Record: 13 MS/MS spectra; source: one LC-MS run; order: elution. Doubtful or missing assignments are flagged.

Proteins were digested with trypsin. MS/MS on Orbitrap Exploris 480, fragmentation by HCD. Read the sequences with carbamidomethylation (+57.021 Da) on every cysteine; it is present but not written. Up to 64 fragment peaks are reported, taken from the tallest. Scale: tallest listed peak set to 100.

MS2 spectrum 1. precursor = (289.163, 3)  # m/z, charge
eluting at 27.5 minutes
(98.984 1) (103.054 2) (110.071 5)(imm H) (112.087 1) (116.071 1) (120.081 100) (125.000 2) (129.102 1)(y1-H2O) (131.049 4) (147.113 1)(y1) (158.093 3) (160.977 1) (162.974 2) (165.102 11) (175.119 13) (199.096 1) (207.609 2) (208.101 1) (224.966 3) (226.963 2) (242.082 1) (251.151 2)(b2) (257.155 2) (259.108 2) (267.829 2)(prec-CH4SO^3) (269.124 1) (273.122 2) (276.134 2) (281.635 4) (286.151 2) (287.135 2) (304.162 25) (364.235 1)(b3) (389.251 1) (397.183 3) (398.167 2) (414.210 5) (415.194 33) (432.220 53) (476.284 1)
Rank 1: HLIAM(ox)HK
Chance of being right: 40%
Runners-up: another sequence or form (confidence 60%)

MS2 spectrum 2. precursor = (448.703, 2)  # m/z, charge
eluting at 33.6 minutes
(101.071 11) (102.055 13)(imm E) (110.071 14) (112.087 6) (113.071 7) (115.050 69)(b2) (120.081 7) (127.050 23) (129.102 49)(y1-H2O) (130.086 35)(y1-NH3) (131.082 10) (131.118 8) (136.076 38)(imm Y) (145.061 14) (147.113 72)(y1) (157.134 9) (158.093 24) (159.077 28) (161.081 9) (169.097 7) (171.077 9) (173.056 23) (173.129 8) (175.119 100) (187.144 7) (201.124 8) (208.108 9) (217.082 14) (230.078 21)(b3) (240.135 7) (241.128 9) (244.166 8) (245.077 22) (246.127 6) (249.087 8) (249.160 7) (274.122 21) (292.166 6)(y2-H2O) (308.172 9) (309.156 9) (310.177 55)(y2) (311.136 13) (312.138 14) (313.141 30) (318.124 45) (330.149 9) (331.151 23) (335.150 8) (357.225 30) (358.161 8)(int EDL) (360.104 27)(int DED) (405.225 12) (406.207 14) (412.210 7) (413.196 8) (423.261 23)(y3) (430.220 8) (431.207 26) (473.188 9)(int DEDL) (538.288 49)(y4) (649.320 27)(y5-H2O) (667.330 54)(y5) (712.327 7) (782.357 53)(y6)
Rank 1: GGDEDLYK
Chance of being right: 99%
Mods: none; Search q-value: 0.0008

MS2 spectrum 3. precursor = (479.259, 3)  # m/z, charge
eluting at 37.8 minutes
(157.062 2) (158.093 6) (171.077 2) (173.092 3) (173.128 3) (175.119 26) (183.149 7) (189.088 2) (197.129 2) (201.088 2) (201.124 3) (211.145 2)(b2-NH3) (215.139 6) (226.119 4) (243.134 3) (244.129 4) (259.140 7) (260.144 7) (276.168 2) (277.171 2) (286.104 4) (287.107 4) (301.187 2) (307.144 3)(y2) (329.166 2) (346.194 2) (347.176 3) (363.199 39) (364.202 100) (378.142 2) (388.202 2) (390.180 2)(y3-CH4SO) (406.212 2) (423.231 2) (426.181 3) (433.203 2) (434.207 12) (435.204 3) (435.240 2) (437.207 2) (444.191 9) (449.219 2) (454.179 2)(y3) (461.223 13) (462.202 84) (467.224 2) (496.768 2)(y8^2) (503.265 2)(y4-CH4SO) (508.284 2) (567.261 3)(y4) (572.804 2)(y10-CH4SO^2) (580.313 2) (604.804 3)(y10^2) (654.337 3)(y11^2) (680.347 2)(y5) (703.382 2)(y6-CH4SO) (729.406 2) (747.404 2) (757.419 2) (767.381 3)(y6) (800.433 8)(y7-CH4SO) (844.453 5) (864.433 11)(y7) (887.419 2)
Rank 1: KVTDKPSLLM(ox)CK
Chance of being right: 90%
Mods: oxidation on M10; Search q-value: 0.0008

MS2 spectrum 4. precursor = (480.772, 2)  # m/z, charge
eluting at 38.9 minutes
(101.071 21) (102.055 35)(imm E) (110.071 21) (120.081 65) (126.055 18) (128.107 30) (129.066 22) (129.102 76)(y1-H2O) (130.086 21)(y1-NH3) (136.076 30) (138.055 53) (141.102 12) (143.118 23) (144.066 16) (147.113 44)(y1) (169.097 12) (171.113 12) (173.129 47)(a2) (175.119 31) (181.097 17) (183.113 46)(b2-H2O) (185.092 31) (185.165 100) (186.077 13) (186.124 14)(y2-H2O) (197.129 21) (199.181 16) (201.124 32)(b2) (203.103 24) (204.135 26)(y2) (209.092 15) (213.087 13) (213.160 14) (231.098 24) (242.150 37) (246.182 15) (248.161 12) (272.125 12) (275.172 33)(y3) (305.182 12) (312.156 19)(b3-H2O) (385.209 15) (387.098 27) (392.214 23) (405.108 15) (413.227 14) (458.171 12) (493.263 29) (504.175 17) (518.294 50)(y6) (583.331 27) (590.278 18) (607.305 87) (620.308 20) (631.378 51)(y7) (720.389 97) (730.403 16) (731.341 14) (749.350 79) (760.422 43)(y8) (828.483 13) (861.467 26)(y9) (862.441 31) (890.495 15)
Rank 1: VTELGSVAGK
Chance of being right: 99%
Mods: none; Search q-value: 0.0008

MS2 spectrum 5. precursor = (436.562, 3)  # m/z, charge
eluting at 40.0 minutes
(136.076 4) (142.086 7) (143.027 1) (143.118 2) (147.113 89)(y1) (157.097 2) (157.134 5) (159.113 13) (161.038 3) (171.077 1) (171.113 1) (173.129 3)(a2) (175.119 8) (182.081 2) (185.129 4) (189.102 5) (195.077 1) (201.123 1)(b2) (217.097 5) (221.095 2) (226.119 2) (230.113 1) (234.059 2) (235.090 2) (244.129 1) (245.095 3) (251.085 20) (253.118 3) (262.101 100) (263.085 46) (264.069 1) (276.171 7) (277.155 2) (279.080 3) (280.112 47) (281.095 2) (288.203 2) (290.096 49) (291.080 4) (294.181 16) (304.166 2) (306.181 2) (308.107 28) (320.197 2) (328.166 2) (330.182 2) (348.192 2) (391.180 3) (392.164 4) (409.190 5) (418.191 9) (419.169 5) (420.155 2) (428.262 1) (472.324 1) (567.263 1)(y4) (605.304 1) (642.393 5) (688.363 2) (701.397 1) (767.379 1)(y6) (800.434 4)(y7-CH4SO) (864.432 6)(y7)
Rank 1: VTDKPSLLM(ox)CK
Chance of being right: 95%
Mods: oxidation on M9; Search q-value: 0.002

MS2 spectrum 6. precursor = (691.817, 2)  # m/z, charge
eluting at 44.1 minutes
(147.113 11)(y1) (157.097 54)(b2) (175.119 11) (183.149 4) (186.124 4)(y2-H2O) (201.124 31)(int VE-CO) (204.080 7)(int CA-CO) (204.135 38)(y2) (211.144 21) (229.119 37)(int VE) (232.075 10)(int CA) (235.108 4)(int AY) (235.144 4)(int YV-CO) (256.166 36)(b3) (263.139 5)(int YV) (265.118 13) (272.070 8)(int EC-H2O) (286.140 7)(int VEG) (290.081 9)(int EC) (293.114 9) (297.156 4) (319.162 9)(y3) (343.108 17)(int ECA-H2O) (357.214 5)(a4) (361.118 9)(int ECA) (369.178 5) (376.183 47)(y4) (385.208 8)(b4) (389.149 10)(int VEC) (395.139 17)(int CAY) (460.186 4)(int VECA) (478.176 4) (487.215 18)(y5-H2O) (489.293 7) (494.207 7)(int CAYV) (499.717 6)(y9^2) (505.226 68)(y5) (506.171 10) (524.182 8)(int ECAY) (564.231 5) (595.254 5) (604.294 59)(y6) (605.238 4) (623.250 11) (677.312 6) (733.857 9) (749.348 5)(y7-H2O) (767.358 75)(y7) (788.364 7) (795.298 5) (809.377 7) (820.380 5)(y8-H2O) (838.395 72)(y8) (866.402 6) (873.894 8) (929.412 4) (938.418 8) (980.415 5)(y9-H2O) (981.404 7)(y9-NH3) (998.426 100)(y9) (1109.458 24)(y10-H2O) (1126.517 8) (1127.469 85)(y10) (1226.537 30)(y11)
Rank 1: GVVECAYVEGDGK
Chance of being right: 99%
Mods: only the fixed ones; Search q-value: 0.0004

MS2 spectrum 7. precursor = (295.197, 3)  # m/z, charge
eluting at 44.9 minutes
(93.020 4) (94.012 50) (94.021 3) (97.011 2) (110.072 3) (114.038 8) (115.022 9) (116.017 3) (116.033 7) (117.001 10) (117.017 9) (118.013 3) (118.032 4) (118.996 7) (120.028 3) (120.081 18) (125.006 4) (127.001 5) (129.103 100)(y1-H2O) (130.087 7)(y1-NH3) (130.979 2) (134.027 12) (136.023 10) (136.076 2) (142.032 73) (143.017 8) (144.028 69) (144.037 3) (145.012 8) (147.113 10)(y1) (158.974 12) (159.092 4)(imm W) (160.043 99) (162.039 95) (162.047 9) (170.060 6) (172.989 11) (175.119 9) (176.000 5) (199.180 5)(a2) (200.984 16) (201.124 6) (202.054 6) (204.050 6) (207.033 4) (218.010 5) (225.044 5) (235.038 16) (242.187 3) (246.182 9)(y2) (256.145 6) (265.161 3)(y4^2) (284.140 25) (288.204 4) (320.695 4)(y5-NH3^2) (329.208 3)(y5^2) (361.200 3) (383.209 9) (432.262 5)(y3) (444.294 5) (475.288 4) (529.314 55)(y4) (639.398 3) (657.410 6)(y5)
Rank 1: LIKPWVK
Chance of being right: 90%
Mods: none; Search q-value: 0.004

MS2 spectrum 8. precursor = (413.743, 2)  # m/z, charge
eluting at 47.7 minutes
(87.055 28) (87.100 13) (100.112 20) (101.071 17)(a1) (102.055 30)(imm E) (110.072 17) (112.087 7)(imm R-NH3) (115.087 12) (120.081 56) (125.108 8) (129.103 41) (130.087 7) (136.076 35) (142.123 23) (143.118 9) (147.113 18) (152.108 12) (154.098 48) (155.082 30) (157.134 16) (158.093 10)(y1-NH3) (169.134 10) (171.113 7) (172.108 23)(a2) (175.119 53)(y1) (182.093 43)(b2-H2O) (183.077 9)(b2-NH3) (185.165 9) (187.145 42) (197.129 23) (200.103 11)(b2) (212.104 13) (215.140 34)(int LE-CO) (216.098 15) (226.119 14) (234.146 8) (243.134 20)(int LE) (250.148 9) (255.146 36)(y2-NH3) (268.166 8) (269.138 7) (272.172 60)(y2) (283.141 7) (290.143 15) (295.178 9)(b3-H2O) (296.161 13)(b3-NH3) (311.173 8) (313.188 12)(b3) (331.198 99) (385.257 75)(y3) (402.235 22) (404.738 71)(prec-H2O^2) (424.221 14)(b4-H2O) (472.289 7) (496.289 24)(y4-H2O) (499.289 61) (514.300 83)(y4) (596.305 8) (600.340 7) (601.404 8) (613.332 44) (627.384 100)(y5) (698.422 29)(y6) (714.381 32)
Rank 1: QALELPR
Chance of being right: 99%
Mods: none; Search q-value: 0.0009

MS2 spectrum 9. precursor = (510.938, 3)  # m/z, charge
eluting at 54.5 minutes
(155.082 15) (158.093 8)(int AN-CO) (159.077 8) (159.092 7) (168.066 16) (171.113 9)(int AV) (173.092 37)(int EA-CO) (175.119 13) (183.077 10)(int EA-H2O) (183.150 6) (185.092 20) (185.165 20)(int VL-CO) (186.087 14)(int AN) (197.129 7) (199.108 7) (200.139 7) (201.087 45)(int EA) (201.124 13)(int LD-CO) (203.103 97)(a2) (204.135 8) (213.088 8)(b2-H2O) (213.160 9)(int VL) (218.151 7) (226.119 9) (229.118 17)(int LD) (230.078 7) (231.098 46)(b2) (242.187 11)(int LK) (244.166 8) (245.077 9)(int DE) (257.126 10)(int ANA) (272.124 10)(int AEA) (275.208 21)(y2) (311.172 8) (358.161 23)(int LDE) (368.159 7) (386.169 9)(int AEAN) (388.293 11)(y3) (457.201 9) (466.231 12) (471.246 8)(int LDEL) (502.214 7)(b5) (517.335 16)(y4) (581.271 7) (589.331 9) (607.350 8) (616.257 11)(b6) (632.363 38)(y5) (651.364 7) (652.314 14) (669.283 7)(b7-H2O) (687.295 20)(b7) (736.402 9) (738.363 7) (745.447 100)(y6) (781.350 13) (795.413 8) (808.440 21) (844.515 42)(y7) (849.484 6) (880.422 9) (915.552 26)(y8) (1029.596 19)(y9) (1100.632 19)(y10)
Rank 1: TEAEANAVLDELKK
Chance of being right: 99%
Mods: none; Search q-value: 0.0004

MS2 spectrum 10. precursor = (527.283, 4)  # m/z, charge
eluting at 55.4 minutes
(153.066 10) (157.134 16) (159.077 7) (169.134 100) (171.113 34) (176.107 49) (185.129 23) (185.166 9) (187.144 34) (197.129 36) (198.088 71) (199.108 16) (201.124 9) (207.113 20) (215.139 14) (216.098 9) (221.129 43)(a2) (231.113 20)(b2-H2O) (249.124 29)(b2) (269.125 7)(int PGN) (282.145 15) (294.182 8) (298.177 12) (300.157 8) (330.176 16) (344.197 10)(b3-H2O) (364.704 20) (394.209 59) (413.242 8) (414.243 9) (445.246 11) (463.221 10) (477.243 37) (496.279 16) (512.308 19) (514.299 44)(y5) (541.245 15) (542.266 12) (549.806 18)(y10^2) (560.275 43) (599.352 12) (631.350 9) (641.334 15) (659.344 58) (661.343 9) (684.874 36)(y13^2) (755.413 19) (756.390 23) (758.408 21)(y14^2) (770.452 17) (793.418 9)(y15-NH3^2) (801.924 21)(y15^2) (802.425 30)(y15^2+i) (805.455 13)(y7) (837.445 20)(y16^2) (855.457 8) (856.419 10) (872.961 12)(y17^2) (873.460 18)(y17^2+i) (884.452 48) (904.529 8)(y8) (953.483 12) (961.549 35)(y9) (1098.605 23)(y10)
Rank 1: FTIAASFGNVHGVYKPGNVK
Chance of being right: 99%
Mods: none; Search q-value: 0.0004

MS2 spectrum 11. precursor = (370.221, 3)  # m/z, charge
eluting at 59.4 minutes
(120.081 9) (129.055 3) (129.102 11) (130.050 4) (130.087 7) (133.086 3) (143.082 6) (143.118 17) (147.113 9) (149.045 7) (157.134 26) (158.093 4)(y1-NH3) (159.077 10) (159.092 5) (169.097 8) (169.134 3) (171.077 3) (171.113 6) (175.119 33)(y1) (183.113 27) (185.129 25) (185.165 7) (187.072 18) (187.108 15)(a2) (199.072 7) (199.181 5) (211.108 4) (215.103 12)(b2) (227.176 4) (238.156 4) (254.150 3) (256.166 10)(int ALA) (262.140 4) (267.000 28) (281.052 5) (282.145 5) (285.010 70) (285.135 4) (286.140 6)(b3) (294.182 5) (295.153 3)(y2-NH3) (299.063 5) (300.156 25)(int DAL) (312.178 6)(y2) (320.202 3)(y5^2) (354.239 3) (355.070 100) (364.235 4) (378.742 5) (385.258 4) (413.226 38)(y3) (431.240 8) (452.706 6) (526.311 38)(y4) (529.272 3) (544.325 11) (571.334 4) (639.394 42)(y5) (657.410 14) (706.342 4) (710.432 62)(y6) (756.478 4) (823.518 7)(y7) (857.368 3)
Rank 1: VDALALITHR
Chance of being right: 99%
Mods: none; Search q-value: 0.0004

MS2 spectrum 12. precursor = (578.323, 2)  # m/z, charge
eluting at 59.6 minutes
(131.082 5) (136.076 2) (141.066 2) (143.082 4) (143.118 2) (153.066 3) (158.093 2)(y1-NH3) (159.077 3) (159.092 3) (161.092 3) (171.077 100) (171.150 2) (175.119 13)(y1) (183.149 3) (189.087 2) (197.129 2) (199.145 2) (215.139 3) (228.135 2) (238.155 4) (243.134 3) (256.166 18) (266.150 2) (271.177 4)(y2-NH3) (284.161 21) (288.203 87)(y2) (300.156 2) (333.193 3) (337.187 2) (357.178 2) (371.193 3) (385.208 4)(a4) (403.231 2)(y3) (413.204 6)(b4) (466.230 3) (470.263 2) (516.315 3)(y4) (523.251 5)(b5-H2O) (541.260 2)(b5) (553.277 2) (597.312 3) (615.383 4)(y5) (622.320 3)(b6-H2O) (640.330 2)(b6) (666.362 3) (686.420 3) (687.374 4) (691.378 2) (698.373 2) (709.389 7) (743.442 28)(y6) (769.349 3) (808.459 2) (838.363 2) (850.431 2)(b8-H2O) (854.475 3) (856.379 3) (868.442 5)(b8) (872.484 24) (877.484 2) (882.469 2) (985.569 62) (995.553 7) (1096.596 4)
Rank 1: DPLSQVIDIR
Chance of being right: 99%
Mods: none; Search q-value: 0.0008

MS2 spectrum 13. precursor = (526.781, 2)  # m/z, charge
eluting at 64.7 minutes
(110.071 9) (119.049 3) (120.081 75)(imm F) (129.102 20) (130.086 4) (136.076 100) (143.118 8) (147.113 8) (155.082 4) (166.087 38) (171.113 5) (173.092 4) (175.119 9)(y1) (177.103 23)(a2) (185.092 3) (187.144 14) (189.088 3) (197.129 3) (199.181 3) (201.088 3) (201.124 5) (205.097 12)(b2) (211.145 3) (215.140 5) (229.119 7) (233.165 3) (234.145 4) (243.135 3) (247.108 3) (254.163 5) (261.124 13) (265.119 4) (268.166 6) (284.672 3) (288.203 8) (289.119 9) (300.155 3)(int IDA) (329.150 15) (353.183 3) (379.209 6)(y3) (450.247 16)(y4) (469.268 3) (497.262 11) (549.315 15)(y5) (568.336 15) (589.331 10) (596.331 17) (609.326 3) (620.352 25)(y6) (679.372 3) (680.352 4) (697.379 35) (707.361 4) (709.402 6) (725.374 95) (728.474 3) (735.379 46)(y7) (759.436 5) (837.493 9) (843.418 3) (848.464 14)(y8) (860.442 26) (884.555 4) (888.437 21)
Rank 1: GFIDAVAFGR
Chance of being right: 99%
Mods: none; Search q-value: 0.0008